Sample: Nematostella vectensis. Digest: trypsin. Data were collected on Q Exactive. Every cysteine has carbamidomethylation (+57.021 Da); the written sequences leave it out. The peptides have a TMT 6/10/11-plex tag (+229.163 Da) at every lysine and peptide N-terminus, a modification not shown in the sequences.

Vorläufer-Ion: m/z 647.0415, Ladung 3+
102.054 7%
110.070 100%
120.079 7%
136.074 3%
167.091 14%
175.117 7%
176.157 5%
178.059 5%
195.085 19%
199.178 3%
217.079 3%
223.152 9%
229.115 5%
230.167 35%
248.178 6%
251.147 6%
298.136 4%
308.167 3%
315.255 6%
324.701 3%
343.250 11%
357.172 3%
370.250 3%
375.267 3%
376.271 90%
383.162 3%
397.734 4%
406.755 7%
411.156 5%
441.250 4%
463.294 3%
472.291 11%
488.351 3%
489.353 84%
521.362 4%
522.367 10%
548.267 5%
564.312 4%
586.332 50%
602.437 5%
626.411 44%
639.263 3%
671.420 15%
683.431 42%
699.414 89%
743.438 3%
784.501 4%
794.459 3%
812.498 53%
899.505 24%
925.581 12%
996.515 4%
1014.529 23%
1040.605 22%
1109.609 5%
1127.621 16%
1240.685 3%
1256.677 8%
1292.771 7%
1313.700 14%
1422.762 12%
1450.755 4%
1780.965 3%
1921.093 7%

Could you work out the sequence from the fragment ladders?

Charge 3+ and m/z 647.0415 put the neutral mass of the precursor at 1938.103 Da.

y series | from C-terminus | start H2O + H+ (19.018):
y1 376.271: +357.253 = K(+229.16)
y2 489.353: +113.082 = L/I
y3 626.411: +137.058 = H
y4 683.431: +57.020 = G
y6 899.505: +216.074 = a gap that fits D + T, or E + S (order open)
y7 1014.529: +115.024 = D
y8 1127.621: +113.092 = L/I
From the final y ion to the full peptide (MH+): 811.49 = a gap, left open

b series, N-terminal residue first, counted from a proton (1.007):
b1 343.250: +342.243 = L/I with the terminal +229.16
b2 472.291: +129.041 = E
b3 586.332: +114.041 = N
b4 699.414: +113.082 = L/I
b5 812.498: +113.084 = L/I
b6 925.581: +113.083 = L/I
b7 1040.605: +115.024 = D
b9 1256.677: +216.072 = a gap that fits D + T, or E + S (order open)
b10 1313.700: +57.023 = G
b11 1450.755: +137.055 = H
Step from the final b ion to the whole peptide (MH+ - H2O): 470.34 = a gap that fits K(+229.16) + L/I (order open)

Together the steps give LENLLLD[gap 216.072]GHLK, with each open stretch written as its mass. Leu and Ile weigh the same, so both are written L.

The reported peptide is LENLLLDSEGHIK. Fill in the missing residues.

The gap of 216.072 is SE, calculated 216.075.
Calculated mass 1938.119 Da; observed 1938.103 Da.

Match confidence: near certain
Identified fragments:
mz,ion
102.054,imm E
110.070,imm H
167.091,internal GH-CO
195.085,internal GH
217.079,internal SE
223.152,internal HI-CO
229.115,internal LD
230.167,tag ion
251.147,internal HI
308.167,internal GHI
315.255,a1
343.250,b1
357.172,internal ENL
376.271,y1
397.734,y5-H2O++
411.156,internal SEGH
441.250,y6-H2O++
472.291,b2
489.353,y2
564.312,y8++
586.332,b3
626.411,y3
671.420,a4
683.431,y4
699.414,b4
784.501,a5
794.459,y5-H2O
812.498,b5
899.505,y6
925.581,b6
996.515,y7-H2O
1014.529,y7
1040.605,b7
1109.609,y8-H2O
1127.621,y8
1240.685,y9
1256.677,b9
1313.700,b10
1422.762,a11
1450.755,b11